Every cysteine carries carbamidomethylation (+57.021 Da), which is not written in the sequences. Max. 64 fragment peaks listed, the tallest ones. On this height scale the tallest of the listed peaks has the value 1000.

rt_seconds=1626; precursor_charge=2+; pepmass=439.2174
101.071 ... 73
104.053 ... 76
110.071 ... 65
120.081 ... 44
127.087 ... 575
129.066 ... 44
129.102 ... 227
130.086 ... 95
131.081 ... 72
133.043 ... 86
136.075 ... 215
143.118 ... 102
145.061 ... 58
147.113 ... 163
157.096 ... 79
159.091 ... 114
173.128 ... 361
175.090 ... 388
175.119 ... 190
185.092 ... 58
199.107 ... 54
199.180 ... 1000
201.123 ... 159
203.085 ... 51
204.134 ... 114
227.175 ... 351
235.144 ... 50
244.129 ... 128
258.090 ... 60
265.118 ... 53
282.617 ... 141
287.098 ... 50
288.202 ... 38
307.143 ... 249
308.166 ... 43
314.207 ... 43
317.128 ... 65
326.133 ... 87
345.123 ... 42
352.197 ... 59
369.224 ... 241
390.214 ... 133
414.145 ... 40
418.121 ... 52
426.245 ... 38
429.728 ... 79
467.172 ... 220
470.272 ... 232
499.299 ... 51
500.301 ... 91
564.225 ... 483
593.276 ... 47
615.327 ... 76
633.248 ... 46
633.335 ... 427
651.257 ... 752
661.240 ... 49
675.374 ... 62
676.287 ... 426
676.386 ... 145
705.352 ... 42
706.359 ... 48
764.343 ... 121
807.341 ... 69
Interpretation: LLSPCCK
Match probability: 0.99
Modified residues: only the fixed ones; Theoretical neutral mass: 876.4197 Da; Bonds covered: 6 of 6; Observed mass: 876.420 Da; Order not fixed by the main ion series: none
Peak annotations: {"147.113": "y1", "307.143": "y2", "467.172": "y3", "564.225": "y4", "282.617": "y4²⁺", "651.257": "y5", "326.133": "y5²⁺", "764.343": "y6", "227.175": "b2", "314.207": "b3", "129.102": "y1-H2O", "130.086": "y1-NH3", "633.248": "y5-H2O", "317.128": "y5-H2O²⁺", "199.180": "a2", "345.123": "internal SPC", "418.121": "internal PCC", "133.043": "imm(C(cam))"}
Likely co-fragmented peptide: SGVYTPPR, charge 2, m/z 438.73; its peaks: b2 145.061, y1 175.119, b3 244.129, y3 369.224, y4 470.272, y5 633.335

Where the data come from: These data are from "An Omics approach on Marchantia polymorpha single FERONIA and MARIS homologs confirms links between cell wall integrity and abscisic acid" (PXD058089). Sample species: Marchantia polymorpha. Experimental condition: run type: fraction series; material: thallus with rhizoids; pooled conditions: Tak-1, Tak-2, Mpfer-1, Mpmri-1; extract: strong cation exchange fractionation; fraction: SCX fraction 6. Digestion enzyme: trypsin. Acquisition: HCD on Q Exactive Plus.